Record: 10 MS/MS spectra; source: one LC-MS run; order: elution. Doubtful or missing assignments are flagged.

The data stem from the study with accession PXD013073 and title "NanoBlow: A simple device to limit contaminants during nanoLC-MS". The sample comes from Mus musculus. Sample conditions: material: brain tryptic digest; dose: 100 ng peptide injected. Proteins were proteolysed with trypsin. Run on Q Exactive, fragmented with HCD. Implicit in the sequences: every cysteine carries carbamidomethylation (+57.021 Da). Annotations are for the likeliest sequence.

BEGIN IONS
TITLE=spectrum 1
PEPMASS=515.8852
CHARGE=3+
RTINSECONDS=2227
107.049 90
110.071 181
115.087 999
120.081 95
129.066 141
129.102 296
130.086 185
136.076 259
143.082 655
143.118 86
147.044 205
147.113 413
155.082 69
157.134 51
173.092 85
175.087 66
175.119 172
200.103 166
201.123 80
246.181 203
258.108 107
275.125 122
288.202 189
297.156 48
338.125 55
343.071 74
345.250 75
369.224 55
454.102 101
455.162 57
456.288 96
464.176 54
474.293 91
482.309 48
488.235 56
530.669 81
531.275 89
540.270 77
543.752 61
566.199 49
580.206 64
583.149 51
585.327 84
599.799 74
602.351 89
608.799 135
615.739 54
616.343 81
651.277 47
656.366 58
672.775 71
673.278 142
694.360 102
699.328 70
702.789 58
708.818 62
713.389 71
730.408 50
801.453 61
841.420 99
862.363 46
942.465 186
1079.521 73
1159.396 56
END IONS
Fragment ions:
115.09 → a(2)
129.07 → int(AG)
129.10 → y(1)-H2O
130.09 → y(1)-NH3
136.08 → immonium Y
143.08 → b(2)
147.11 → y(1)
200.10 → b(3)
246.18 → y(2)
258.11 → int(QE)
345.25 → y(3)
474.29 → y(4)
585.33 → y(5)-NH3
602.35 → y(5)
713.39 → y(6)-NH3
730.41 → y(6)
801.45 → y(7)
Best match: AAGAEEYAQQEVVK with an iron(III) ion in place of three protons (+52.911 Da) (unlocalised)
Chance of being right: 0.90

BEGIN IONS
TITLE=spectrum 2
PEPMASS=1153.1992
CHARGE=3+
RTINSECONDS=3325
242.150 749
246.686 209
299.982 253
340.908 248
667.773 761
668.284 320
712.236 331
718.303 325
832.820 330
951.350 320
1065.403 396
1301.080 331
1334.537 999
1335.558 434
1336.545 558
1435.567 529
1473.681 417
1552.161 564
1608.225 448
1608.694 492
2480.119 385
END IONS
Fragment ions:
242.15 → b(2)
667.77 → y(13)++
712.24 → y(5)
718.30 → y(14)++
951.35 → y(8)
1065.40 → y(10)
1301.08 → y(26)++
1334.54 → y(13)
1435.57 → y(14)
1473.68 → b(15)
1552.16 → y(31)++
1608.69 → y(32)++
Best match: LQLGTSQEGQ(+0.98)GQTGSHGELLTPTAGGPAAGCCCR
Chance of being right: 0.30
Also possible: LQLGTSQEGQGQTGSHGELLTPTAGGPAAGCCCR at M+1 (0.25); LQLGTSQEGQGQ(+0.98)TGSHGELLTPTAGGPAAGCCCR (0.25); LQLGTSQ(+0.98)EGQGQTGSHGELLTPTAGGPAAGCCCR (0.05)

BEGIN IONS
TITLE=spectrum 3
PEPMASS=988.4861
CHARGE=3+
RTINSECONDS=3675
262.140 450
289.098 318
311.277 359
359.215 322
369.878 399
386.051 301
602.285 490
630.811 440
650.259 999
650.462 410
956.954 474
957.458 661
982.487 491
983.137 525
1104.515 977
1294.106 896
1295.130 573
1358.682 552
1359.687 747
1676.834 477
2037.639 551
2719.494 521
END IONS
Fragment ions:
262.14 → y(2)
289.10 → int(CQ)
359.22 → b(3)-H2O
602.29 → y(11)++
630.81 → b(12)++
957.46 → b(18)-NH3++
982.49 → p-H2O+++
1104.52 → y(10)
1294.11 → y(24)++
1359.69 → b(13)
Best match: KTFPTVN(+0.98)PSTGEVICQVAEGNKEDVDK
Chance of being right: 0.45

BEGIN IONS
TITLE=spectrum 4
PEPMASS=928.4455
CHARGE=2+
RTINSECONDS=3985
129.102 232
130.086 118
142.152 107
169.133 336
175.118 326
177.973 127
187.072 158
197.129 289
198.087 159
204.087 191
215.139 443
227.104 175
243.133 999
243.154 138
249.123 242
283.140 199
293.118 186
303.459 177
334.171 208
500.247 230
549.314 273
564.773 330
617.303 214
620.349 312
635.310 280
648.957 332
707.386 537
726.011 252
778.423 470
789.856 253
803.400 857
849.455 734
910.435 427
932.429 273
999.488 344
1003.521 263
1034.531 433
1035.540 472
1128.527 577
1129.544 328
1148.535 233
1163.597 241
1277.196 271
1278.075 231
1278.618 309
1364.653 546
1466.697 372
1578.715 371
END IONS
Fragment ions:
175.12 → y(1)
215.14 → a(2)
243.13 → b(2)
549.31 → y(4)
620.35 → y(5)
707.39 → y(6)
778.42 → y(7)
849.46 → y(8)
1034.53 → y(10)
1035.54 → y(10) 13C
1163.60 → y(11)
1278.62 → y(12)
1466.70 → y(14)
Best match: IEFTSDQ(+0.98)GQAASAFNIR
Chance of being right: 0.65
Also possible: IEFTSDQGQ(+0.98)AASAFNIR (0.35)
These differ only in where the modification sits.

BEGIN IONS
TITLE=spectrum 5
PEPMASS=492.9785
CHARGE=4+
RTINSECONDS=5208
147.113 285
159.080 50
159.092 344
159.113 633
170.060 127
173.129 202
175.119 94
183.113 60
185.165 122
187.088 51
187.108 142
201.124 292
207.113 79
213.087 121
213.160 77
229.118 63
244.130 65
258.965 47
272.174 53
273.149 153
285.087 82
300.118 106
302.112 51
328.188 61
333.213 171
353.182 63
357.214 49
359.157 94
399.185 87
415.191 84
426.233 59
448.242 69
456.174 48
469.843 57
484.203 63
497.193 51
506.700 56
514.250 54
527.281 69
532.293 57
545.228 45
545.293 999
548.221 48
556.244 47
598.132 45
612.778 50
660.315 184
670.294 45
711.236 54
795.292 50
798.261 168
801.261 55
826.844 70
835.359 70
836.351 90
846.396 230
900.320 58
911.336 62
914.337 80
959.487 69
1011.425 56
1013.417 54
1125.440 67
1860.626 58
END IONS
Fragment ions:
147.11 → y(1)
159.09 → immonium W
159.11 → int(SV-CO)
173.13 → a(2)
183.11 → b(2)-H2O
185.17 → int(LV-CO)
187.11 → int(SV)
201.12 → b(2)
213.09 → int(DP)
213.16 → int(LV)
244.13 → int(SVG)
273.15 → y(5)++
300.12 → int(PDS)
302.11 → int(WD)
333.21 → y(3)
357.21 → b(4)
359.16 → int(VGSD)
399.19 → int(PDSV)
415.19 → y(7)-NH3++
426.23 → b(5)-H2O
448.24 → y(4)
527.28 → y(5)-H2O
545.29 → y(5)
660.32 → y(6)
670.29 → y(11)++
798.26 → b(8)
826.84 → y(15)-NH3++
835.36 → y(15)++
846.40 → y(7)
911.34 → b(9)
959.49 → y(8)
Best match: ISVGSDADLVIWDPDSVK and an iron(III) ion in place of three protons (+52.911 Da), position not fixed by the fragments
Chance of being right: 0.90

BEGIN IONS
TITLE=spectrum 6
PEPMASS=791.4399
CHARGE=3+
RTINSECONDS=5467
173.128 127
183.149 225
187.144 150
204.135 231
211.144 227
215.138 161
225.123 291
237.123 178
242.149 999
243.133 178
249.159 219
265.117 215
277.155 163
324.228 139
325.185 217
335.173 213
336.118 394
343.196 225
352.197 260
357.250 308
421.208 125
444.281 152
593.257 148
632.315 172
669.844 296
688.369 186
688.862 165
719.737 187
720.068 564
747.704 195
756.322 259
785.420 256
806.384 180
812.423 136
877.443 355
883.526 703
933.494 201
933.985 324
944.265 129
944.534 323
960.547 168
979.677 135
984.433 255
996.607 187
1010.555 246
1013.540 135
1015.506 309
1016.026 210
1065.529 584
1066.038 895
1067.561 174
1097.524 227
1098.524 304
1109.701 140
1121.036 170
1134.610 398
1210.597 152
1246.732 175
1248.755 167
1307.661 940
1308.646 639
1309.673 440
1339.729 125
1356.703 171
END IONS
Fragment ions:
187.14 → a(2)
215.14 → b(2)
352.20 → b(3)
357.25 → y(3)
444.28 → y(4)
632.32 → b(11)++
688.86 → b(12)++
785.42 → p-H2O+++
883.53 → y(8)
960.55 → y(17)++
996.61 → y(9)
1109.70 → y(10)
1246.73 → y(11)
Best match: TLHTTASN(+0.98)WLHLIPQTLSPLK
Chance of being right: 0.70
Also possible: TLHTTASNWLHLIPQTLSPLK at M+1 (0.10)
Deamidation and a 13C precursor both add about 1 Da.

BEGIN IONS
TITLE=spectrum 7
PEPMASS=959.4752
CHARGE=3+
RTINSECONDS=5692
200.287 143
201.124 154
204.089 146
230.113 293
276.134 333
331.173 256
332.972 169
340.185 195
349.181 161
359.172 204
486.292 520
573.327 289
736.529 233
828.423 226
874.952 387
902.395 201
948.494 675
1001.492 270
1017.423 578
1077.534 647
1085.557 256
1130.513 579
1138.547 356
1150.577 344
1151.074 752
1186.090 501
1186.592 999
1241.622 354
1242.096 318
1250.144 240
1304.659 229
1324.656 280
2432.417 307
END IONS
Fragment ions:
230.11 → b(3)
276.13 → int(FQ)
340.19 → int(PEI)
359.17 → b(4)-H2O
486.29 → y(4)
573.33 → y(5)
874.95 → y(16)++
948.49 → y(17)++
1001.49 → y(9)
1077.53 → y(19)++
1138.55 → y(10)
1151.07 → y(20)++
1186.59 → y(21)++
1241.62 → y(22)-H2O++
1242.10 → y(22)-NH3++
1304.66 → y(12)-H2O
Best match: AGTFQAFEQ(+0.98)FGQQLLAHGHYASPEIK
Chance of being right: 0.60
Also possible: AGTFQAFEQFGQQLLAHGHYASPEIK at M+1 (0.25)
Deamidation and a 13C precursor both add about 1 Da.

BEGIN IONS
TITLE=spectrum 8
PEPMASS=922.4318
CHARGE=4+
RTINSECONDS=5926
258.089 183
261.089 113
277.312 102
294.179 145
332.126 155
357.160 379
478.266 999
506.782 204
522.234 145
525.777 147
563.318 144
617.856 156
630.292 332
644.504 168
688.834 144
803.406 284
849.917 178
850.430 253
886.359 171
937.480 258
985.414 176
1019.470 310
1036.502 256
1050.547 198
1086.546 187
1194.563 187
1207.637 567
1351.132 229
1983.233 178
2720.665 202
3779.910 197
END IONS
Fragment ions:
332.13 → int(MEA)
357.16 → int(PCV)
525.78 → y(9)++
630.29 → b(6)
849.92 → y(14)++
850.43 → y(7)
1050.55 → y(9)
1351.13 → y(23)++
Best match: GQMEAIPCVVGDEEVWTSDIQYQ(+0.98)LSPFNHAHK
Chance of being right: 0.20
Also possible: GQMEAIPCVVGDEEVWTSDIQ(+0.98)YQLSPFNHAHK (0.20); GQMEAIPCVVGDEEVWTSDIQYQLSPFNHAHK at M+1 (0.10)

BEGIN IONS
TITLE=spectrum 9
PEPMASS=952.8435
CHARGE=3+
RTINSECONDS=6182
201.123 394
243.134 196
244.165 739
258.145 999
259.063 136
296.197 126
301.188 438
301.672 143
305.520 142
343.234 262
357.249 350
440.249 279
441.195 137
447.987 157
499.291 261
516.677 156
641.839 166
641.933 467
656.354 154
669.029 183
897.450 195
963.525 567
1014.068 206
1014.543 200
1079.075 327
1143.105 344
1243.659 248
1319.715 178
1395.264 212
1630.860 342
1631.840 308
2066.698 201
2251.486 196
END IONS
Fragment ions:
201.12 → b(2)
243.13 → int(LE)
244.17 → y(2)
258.15 → b(3)
296.20 → int(PVV)
357.25 → y(3)
440.25 → b(5)-H2O
963.53 → y(17)++
1014.07 → y(18)++
1143.11 → y(20)++
1630.86 → y(14)
Best match: SLGLSLEETPVVFENVSFHQATILPK at M+1
Chance of being right: 0.60
Also possible: SLGLSLEETPVVFEN(+0.98)VSFHQATILPK (0.10)
Deamidation and a 13C precursor both add about 1 Da.

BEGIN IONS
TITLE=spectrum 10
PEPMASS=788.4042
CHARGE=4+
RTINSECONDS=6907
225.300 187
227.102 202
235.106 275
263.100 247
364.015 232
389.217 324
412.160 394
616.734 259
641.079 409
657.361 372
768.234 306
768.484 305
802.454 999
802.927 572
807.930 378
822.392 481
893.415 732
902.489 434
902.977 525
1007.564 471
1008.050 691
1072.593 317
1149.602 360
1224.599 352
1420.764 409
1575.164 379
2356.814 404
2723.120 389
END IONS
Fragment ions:
412.16 → b(7)-H2O
802.93 → y(13)++
902.98 → y(15)++
1008.05 → y(17)++
1149.60 → y(20)++
1224.60 → y(9)
Best match: GGGGGGSPGPTAGPEPLSLPGILHFIQ(+0.98)HEWAR
Chance of being right: 0.50